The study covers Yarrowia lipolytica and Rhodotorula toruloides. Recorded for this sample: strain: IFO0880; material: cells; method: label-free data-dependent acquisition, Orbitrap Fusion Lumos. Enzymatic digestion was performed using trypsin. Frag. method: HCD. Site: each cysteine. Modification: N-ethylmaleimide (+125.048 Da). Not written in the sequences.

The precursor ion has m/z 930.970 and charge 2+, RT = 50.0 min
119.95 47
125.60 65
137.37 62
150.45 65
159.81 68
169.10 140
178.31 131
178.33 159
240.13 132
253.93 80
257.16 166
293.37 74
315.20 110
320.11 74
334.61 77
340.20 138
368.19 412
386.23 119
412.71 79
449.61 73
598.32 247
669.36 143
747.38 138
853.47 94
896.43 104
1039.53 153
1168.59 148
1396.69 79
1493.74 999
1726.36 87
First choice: PAAQPEVEADLAAPDAPAK - 0.99
Calculated mass: 1859.9265 Da
Intensity explained: 68%
Cleavages seen: 11 of 18
Residues the ladder does not order: P1-A2, E6-V7, A9-D10, L11-A12, P14-D15, P17-K19
Interpreted peaks:
  169.10 b2
  240.13 b3
  315.20 y3
  340.20 a4
  368.19 b4
  386.23 y4
  598.32 y6
  669.36 y7
  747.38 y15^2+
  853.47 y9
  1039.53 y11
  1168.59 y12
  1396.69 y14
  1493.74 y15